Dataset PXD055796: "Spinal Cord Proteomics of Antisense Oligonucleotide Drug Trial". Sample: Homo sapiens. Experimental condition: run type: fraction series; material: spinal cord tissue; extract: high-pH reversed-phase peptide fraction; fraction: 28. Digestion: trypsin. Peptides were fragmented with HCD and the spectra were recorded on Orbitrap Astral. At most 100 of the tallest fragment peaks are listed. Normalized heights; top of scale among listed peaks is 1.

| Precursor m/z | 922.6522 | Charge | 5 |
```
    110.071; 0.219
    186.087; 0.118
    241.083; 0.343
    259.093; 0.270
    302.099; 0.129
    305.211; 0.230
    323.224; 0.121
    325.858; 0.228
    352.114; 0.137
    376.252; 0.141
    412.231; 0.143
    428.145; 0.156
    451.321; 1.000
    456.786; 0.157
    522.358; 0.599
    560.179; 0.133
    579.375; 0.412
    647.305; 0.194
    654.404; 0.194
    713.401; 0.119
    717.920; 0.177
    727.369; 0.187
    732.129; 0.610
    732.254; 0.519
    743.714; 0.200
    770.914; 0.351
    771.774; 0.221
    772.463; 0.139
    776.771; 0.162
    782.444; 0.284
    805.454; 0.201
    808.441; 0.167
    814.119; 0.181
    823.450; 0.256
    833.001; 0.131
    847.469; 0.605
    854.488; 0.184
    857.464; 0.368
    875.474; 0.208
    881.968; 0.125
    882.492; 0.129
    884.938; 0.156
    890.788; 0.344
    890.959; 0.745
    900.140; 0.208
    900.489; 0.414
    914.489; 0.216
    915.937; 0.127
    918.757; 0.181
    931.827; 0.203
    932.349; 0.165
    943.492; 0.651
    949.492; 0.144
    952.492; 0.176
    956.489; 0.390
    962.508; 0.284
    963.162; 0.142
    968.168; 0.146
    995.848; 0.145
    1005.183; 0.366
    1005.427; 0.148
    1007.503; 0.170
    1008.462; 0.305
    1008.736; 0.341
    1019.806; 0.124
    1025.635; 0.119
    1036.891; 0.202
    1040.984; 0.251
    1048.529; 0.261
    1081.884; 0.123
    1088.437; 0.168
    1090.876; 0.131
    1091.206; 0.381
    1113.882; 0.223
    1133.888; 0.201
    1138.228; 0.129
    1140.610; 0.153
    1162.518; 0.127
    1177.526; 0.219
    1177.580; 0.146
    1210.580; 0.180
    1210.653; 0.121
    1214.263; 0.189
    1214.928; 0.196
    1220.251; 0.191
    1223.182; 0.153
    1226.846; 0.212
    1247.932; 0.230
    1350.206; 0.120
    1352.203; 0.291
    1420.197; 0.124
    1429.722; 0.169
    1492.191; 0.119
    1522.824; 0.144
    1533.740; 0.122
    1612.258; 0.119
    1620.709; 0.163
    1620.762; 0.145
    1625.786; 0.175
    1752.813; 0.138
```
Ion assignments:
  451.321 y1
  522.358 y2
  579.375 y3
  823.450 y5
  412.231 y5^2+
  952.492 y6
  1210.580 y8
  376.252 b1
  717.920 b8^2+
  782.444 b9^2+
  875.474 b11^2+
  814.119 b14^3+
  900.140 b16^3+
  1090.876 b21^3+
  1133.888 b22^3+
  1091.206 b21^3+ M+1
Peptide matches:
1) [TMTpro]-ATAPEVK[TMTpro]EEEGEK[TMTpro]EEEEGQEEEEEEDEGAK[TMTpro], fairly high, 90%
Modified residues: a TMTpro tag on the N-terminus, a TMTpro tag on K7, a TMTpro tag on K13 and a TMTpro tag on K30 | Chemical formula: C168[13C]28H310N38[15N]8O79 | Calculated mass: 4608.2356 Da | Mass error: -2.4 ppm | Cleavages seen: 13 of 29 | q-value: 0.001 | From protein: Neurofilament medium polypeptide (NEFM, P07197) | Residues the ladder does not order: T2-E8, E10-G11, E12-E14, E17-E21, D26-E27